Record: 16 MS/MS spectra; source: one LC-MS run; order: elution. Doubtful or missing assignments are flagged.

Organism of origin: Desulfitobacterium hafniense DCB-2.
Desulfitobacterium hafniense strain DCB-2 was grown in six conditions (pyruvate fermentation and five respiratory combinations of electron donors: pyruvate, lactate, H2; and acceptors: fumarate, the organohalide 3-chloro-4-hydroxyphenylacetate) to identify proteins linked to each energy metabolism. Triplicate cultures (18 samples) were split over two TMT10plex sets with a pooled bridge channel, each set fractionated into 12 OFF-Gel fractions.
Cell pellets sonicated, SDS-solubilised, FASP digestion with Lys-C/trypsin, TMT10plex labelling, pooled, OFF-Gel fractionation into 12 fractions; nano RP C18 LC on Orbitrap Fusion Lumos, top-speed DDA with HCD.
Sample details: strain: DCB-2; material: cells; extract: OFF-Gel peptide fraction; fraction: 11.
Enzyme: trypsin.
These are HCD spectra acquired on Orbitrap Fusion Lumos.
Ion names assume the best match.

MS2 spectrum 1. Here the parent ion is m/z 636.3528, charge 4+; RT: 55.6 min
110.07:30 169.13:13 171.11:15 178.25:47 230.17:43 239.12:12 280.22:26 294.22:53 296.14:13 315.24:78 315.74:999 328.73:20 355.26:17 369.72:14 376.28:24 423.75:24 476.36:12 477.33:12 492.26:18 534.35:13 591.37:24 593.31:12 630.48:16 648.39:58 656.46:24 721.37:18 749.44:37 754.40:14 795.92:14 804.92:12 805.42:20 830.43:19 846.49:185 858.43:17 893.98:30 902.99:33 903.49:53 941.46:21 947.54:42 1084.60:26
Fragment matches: {"376.28": "y1 +K(tmt)", "477.33": "y2 +T", "534.35": "y3 +G", "591.37": "y4 +G", "648.39": "y5 +G", "749.44": "y6 +T", "846.49": "y7 +P", "423.75": "y7++", "947.54": "y8 +T", "1084.60": "y9 +H", "754.40": "y13++", "804.92": "y14++ +T", "902.99": "y16++ +PV", "294.22": "b1++ +(tmt)-K(tmt)", "369.72": "b2++ +C(triox)", "795.92": "y14-H2O++", "893.98": "y16-H2O++", "296.14": "int. TGH", "492.26": "int. PVTGH", "593.31": "int. PVTGHT", "110.07": "imm. H", "230.17": "intact tag", "805.42": "y14++ isotope", "903.49": "y16++ isotope"}
Interpretation: (tmt)-K(tmt)C(triox)PVTGHTQHTPTGGGTK(tmt) - high
Monoisotopic mass: 2541.3578 Da
Precursor error: +9.5 ppm
Protein match: Catalase-peroxidase (katG, Q24YU1)
Position in protein: 5-22
Order taken from the database: P3-V4, G6-Q9

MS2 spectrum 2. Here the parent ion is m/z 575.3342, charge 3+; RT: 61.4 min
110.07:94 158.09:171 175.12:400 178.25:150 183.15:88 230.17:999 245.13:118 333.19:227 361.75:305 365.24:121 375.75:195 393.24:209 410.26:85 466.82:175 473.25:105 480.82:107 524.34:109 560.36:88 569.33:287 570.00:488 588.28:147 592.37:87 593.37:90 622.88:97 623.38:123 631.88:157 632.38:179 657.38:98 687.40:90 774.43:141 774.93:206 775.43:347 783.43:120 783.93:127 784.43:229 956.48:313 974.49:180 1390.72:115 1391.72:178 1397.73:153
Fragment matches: -
Interpretation: unknown

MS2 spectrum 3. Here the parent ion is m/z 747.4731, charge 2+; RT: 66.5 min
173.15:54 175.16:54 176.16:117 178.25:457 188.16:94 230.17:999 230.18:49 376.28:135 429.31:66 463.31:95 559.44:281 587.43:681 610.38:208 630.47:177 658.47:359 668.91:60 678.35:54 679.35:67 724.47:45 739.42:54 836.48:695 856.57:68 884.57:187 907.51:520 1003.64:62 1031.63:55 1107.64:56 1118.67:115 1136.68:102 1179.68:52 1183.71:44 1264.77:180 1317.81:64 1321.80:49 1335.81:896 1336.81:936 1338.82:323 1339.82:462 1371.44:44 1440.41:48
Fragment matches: {"376.28": "y1 +K(tmt)", "463.31": "y2 +S", "610.38": "y3 +F", "739.42": "y4 +Q(deam)", "836.48": "y5 +P", "907.51": "y6 +A", "587.43": "b1 +(tmt)-K(tmt)", "658.47": "b2 +A", "884.57": "b4 +PQ(deam)", "1031.63": "b5 +F", "1118.67": "b6 +S", "559.44": "a1", "630.47": "a2", "856.57": "a4", "1003.64": "a5", "230.17": "intact tag"}
Interpretation: (tmt)-K(tmt)APQ(deam)FSK(tmt) - very high
Monoisotopic mass: 1492.9222 Da
Precursor error: +6.3 ppm
Protein match: Small ribosomal subunit protein uS9 (rpsI, B8FW05)
Position in protein: 124-130
Order taken from the database: none

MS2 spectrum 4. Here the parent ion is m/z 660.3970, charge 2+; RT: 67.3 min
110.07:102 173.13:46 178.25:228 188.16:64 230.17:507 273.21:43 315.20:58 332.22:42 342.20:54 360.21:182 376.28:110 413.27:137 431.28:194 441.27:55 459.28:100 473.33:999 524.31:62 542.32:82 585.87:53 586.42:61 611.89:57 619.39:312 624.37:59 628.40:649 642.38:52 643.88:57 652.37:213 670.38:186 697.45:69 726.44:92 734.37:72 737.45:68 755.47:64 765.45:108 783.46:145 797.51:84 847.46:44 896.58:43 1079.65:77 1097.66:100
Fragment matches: {"376.28": "y1 +K(tmt)", "473.33": "y2 +P", "586.42": "y3 +I", "734.37": "b4", "847.46": "b5 +I", "697.45": "y4-NH3", "230.17": "intact tag"}
Interpretation: (tmt)-NVM(diox)QIPK(tmt) - high
Monoisotopic mass: 1318.7685 Da
Precursor error: +8.3 ppm
Protein match: Large ribosomal subunit protein uL5 (rplE, B8G1X8)
Position in protein: 24-30
Order taken from the database: N1-Q4

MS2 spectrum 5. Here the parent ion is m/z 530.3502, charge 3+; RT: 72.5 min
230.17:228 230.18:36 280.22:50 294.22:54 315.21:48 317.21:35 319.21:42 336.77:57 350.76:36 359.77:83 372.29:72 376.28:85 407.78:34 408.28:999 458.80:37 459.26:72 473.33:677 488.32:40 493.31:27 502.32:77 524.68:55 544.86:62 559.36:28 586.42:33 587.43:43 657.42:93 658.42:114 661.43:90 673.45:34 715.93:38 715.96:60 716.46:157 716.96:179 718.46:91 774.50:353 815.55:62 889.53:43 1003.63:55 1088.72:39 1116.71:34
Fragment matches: {"376.28": "y1 +K(tmt)", "473.33": "y2 +P", "586.42": "y3 +I", "673.45": "y4 +S", "774.50": "y5 +T", "889.53": "y6 +N(deam)", "587.43": "b1 +(tmt)-K(tmt)", "294.22": "b1++", "350.76": "b2++ +L", "815.55": "b3 +N(deam)", "408.28": "b3++", "458.80": "b4++ +T", "1003.63": "b5 +S", "502.32": "b5++", "1116.71": "b6 +I", "493.31": "b5-H2O++", "1088.72": "a6", "230.17": "intact tag"}
Interpretation: (tmt)-K(tmt)LN(deam)TSIPK(tmt) - very high
Monoisotopic mass: 1588.0168 Da
Precursor error: +7.5 ppm
Protein match: L-lactate permease (Dhaf_3391, B8G2Q9)
Position in protein: 612-619
Order taken from the database: none

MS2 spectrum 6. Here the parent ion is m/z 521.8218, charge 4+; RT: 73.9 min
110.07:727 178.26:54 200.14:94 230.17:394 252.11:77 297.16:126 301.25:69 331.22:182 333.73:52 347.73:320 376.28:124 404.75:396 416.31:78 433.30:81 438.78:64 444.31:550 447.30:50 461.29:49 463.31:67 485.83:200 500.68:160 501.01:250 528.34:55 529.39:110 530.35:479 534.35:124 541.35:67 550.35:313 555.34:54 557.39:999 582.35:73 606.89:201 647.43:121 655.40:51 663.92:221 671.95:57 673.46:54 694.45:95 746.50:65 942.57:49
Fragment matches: {"376.28": "y1 +K(tmt)", "433.30": "y2 +G", "530.35": "y3 +P", "582.35": "y6++ +EM(ox)K(tmt)", "331.22": "b1 +(tmt)-T", "444.31": "b2 +L", "557.39": "b3 +L", "694.45": "b4 +H", "347.73": "b4++", "404.75": "b5++ +N", "461.29": "b6++ +I", "550.35": "y6-CH4SO++", "416.31": "a2", "529.39": "a3", "252.11": "int. HN", "110.07": "imm. H", "230.17": "intact tag"}
Interpretation: (tmt)-TLLHNIEM(ox)K(tmt)PGK(tmt) - high / (tmt)-TLLHNIEMK(tmt)P(ox)GK(tmt) - very low
Monoisotopic mass: 2083.2432 Da
Precursor error: +7.1 ppm
Protein match: Large ribosomal subunit protein uL2 (rplB, B8G1W9)
Position in protein: 139-150
Order taken from the database: E7-K9

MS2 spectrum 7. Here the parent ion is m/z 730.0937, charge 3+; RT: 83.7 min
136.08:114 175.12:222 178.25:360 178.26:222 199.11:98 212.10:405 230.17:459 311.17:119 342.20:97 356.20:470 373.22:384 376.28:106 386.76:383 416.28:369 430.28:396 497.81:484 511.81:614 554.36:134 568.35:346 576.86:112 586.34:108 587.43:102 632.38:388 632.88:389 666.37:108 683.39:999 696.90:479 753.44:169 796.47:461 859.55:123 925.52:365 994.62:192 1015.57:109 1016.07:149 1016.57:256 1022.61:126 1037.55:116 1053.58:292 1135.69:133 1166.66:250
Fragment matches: {"175.12": "y1 +R", "373.22": "y3 +PT", "586.34": "y5 +NV", "683.39": "y6 +P", "342.20": "y6++", "796.47": "y7 +L", "925.52": "y8 +E", "1053.58": "y9 +Q", "1166.66": "y10 +L", "587.43": "b1 +(tmt)-K(tmt)", "386.76": "b3++ +AN", "859.55": "b4 +S", "430.28": "b4++", "1022.61": "b5 +Y", "511.81": "b5++", "1135.69": "b6 +L", "568.35": "b6++", "632.38": "b7++ +Q", "696.90": "b8++ +E", "753.44": "b9++ +L", "356.20": "y3-NH3", "666.37": "y6-NH3", "994.62": "a5", "199.11": "int. PT", "212.10": "int. PN", "311.17": "int. PNV", "136.08": "imm. Y", "230.17": "intact tag", "632.88": "b7++ isotope"}
Interpretation: (tmt)-K(tmt)ANSYLQELPNVPTR - very high
Monoisotopic mass: 2187.2417 Da
Precursor error: +8.0 ppm
Protein match: Polyprenyl synthetase (Dhaf_3361, B8G2M9)
Position in protein: 293-307
Order taken from the database: A2-N3, N11-V12, P13-T14

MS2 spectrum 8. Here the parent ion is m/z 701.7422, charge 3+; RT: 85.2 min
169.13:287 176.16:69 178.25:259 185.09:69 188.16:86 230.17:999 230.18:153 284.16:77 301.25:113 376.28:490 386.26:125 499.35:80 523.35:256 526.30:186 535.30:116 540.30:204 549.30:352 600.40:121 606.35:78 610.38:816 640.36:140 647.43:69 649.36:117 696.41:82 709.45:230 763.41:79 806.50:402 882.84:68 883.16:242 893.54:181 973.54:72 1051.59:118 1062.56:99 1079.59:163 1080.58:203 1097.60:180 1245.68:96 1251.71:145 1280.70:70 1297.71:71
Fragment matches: {"376.28": "y1 +K(tmt)", "523.35": "y2 +F", "610.38": "y3 +S", "709.45": "y4 +V", "806.50": "y5 +P", "893.54": "y6 +S", "1097.60": "b8", "549.30": "b8++", "1297.71": "b10 +IS", "649.36": "b10++", "1079.59": "b8-H2O", "540.30": "b8-H2O++", "640.36": "b10-H2O++", "185.09": "int. SP", "284.16": "int. SPV", "230.17": "intact tag", "1080.58": "b8-H2O isotope"}
Interpretation: (tmt)-QRP(ox)NGIGEISPVSFK(tmt) - moderate

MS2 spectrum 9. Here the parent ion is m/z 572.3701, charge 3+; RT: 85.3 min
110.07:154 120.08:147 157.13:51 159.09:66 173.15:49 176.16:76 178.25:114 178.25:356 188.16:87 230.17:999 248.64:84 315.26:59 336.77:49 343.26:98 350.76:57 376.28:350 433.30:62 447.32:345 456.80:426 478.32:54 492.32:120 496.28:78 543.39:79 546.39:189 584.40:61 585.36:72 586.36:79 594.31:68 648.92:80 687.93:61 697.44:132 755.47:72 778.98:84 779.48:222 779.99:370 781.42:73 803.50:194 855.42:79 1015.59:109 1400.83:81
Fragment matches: {"376.28": "y1 +K(tmt)", "447.32": "y2 +A", "546.39": "y3 +V", "803.50": "y5 +AW", "1015.59": "y7 +PD", "343.26": "b1 +(tmt)-L", "350.76": "b2++ +K(tmt)", "456.80": "b4++ +PD", "492.32": "b5++ +A", "585.36": "b6++ +W", "315.26": "a1", "159.09": "imm. W", "230.17": "intact tag"}
Interpretation: (tmt)-LK(tmt)PDAWVAK(tmt) - high
Monoisotopic mass: 1714.0750 Da
Precursor error: +7.8 ppm
Protein match: Rhodanese domain protein (Dhaf_1513, B8FP40)
Position in protein: 188-196
Order taken from the database: P3-D4

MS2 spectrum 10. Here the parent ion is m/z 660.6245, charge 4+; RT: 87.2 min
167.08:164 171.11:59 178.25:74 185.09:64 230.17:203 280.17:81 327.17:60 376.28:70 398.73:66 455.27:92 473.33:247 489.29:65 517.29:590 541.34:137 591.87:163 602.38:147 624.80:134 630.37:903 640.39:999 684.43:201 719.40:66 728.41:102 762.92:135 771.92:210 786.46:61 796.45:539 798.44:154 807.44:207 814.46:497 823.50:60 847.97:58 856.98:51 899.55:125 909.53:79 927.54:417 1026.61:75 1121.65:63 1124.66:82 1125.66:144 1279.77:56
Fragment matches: {"376.28": "y1 +K(tmt)", "473.33": "y2 +P", "684.43": "y4 +PN", "541.34": "y8++", "591.87": "y9++ +T", "728.41": "y11++ +C(cam)P(ox)", "771.92": "y12++ +S", "807.44": "y13++ +A", "856.98": "y14++ +V", "517.29": "b3 +(tmt)-GTE", "630.37": "b4 +I", "814.46": "b6 +PS", "927.54": "b7 +L", "1026.61": "b8 +V", "823.50": "y5-NH3", "719.40": "y11-H2O++", "762.92": "y12-H2O++", "798.44": "y13-H2O++", "847.97": "y14-H2O++", "796.45": "b6-H2O", "909.53": "b7-H2O", "489.29": "a3", "602.38": "a4", "786.46": "a6", "899.55": "a7", "167.08": "int. PS-H2O", "171.11": "int. VA", "185.09": "int. PS", "230.17": "intact tag"}
Interpretation: (tmt)-GTEIPSLVASC(cam)P(ox)TGAIRPNPK(tmt) - low

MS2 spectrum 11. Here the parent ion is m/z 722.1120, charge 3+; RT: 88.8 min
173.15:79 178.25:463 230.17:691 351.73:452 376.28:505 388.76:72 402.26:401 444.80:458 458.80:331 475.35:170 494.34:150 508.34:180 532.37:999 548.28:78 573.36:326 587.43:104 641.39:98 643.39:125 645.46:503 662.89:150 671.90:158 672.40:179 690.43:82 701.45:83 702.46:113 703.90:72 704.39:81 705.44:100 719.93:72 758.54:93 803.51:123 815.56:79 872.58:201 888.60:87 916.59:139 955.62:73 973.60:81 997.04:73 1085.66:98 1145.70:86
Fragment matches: {"376.28": "y1 +K(tmt)", "475.35": "y2 +V", "702.46": "y4 +VQ", "351.73": "y4++", "803.51": "y5 +T", "402.26": "y5++", "916.59": "y6 +L", "458.80": "y6++", "1145.70": "y8 +QT", "573.36": "y8++"}
Interpretation: (tmt)-EETK(tmt)AQTLTVQVK(tmt) via the M+2 peak - very high
Monoisotopic mass: 2161.2927 Da
Protein match: DNA polymerase IV (dinB, B8G1R4)
Position in protein: 302-314
Order taken from the database: E1-A5, Q6-T7, V10-Q11

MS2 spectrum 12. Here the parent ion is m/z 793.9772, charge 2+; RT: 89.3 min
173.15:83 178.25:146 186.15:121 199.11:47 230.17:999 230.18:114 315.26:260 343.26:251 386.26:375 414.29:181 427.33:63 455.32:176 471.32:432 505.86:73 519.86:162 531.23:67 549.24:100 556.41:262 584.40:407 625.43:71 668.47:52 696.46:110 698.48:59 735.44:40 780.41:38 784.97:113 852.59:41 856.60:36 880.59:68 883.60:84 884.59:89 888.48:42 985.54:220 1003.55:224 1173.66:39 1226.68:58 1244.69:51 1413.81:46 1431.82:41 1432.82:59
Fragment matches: {"549.24": "y5", "1003.55": "y7 +PK(tmt)", "1173.66": "y9 +GL", "1244.69": "y10 +A", "343.26": "b1 +(tmt)-I", "414.29": "b2 +A", "471.32": "b3 +G", "584.40": "b4 +L", "519.86": "b6++ +PK(tmt)", "735.44": "b10++", "531.23": "y5-H2O", "888.48": "y6-H2O", "985.54": "y7-H2O", "1226.68": "y10-H2O", "315.26": "a1", "556.41": "a4", "784.97": "precursor-H2O++", "427.33": "int. PK(tmt)-CO", "455.32": "int. PK(tmt)", "625.43": "int. GLPK(tmt)", "230.17": "intact tag"}
Interpretation: (tmt)-IAGLPK(tmt)P(ox)TGC(cam)V - moderate

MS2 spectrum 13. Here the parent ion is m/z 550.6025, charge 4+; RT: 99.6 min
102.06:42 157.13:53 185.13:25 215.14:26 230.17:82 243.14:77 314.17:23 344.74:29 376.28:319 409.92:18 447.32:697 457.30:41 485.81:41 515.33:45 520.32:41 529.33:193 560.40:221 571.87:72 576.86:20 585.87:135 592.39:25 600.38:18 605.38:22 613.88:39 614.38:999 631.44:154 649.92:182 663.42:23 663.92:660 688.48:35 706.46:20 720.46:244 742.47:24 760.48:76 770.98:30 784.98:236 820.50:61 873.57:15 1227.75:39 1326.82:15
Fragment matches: {"376.28": "y1 +K(tmt)", "447.32": "y2 +A", "560.40": "y3 +L", "631.44": "y4 +A", "760.48": "y5 +E", "873.57": "y6 +L", "515.33": "y8++ +GV", "571.87": "y9++ +L", "688.48": "b2 +(tmt)-TK(tmt)", "344.74": "b2++", "457.30": "b4++ +PQ", "485.81": "b5++ +G", "529.33": "b6++ +S", "585.87": "b7++ +L", "1227.75": "b8 +G", "614.38": "b8++", "1326.82": "b9 +V", "663.92": "b9++", "720.46": "b10++ +L", "784.98": "b11++ +E", "820.50": "b12++ +A", "742.47": "y5-H2O", "520.32": "b6-H2O++", "576.86": "b7-H2O++", "605.38": "b8-H2O++", "157.13": "int. AL-CO", "185.13": "int. AL", "215.14": "int. LE-CO", "243.14": "int. LE", "314.17": "int. LEA", "102.06": "imm. E", "230.17": "intact tag"}
Interpretation: (tmt)-TK(tmt)PQGSLGVLEALAK(tmt) - very high
Monoisotopic mass: 2198.3607 Da
Precursor error: +9.2 ppm
Protein match: Nicotinate-nucleotide--dimethylbenzimidazole phosphoribosyltransferase (cobT, B8G2F3)
Position in protein: 48-62
Order taken from the database: T1-K2, P3-Q4

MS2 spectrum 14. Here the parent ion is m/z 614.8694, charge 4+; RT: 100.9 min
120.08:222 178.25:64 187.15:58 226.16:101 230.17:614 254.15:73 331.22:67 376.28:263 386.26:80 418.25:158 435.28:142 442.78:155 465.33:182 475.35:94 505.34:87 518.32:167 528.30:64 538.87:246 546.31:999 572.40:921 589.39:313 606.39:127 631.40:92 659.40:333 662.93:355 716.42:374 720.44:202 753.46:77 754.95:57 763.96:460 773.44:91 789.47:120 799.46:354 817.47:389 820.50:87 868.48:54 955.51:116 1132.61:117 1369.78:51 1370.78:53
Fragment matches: {"376.28": "y1 +K(tmt)", "475.35": "y2 +V", "572.40": "y3 +P", "465.33": "y4++ +K(tmt)", "538.87": "y5++ +F", "589.39": "y6++ +T", "662.93": "y7++ +F", "720.44": "y8++ +D", "763.96": "y9++ +S", "820.50": "y10++ +L", "331.22": "b1 +(tmt)-T", "418.25": "b2 +S", "546.31": "b3 +Q", "659.40": "b4 +I", "716.42": "b5 +G", "817.47": "b6 +T", "1132.61": "b9 +LSD", "754.95": "y9-H2O++", "528.30": "b3-H2O", "799.46": "b6-H2O", "518.32": "a3", "631.40": "a4", "789.47": "a6", "505.34": "int. FK(tmt)", "606.39": "int. TFK(tmt)", "753.46": "int. FTFK(tmt)", "120.08": "imm. F", "230.17": "intact tag"}
Interpretation: (tmt)-TSQIGTLSDFTFK(tmt)PVK(tmt) - very high
Monoisotopic mass: 2455.4295 Da
Precursor error: +7.7 ppm
Protein match: Putative cell wall binding repeat 2-containing protein (Dhaf_4483, B8FWI6)
Position in protein: 498-513
Order taken from the database: none

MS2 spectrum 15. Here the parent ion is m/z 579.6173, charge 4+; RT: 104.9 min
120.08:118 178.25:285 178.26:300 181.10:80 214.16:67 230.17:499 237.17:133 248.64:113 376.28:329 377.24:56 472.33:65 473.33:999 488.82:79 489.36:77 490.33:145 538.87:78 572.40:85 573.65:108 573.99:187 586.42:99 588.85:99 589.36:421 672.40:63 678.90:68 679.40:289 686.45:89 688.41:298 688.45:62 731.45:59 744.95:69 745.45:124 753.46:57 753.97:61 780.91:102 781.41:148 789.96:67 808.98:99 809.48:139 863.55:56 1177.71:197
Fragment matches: -
Interpretation: no confident match

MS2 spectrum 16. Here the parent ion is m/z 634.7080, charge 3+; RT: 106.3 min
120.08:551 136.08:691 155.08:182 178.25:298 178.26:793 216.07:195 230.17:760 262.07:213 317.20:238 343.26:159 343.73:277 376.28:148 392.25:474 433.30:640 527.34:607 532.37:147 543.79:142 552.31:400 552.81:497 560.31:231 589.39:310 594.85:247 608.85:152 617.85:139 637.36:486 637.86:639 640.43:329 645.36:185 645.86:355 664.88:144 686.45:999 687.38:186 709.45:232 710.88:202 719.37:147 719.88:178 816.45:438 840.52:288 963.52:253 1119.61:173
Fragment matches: -
Interpretation: none found